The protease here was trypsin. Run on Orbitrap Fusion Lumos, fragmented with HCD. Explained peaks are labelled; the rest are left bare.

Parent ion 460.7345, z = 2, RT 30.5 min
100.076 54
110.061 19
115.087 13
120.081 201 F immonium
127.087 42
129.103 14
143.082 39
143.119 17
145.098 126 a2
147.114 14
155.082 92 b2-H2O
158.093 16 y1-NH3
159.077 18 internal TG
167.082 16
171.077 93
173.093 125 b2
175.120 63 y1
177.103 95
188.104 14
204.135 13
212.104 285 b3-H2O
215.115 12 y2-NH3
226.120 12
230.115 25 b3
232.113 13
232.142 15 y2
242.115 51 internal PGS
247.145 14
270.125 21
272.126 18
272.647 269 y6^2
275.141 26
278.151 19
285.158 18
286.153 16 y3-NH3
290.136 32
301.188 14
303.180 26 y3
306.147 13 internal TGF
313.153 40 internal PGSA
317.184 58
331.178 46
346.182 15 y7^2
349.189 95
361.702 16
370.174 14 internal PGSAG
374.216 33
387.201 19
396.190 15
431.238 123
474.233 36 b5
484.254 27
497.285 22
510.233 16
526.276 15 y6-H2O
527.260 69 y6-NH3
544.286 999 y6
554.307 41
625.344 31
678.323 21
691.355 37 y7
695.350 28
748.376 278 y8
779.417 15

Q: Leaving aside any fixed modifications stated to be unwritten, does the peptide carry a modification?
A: No, none.

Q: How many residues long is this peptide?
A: Number of residues: 10.

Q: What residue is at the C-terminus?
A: R, that is, arginine.

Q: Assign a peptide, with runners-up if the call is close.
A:
  ATGFPGSAGR (0.99)

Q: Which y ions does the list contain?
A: y1, y2, y3, y6, y7 and y8.

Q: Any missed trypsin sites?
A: No missed cleavages.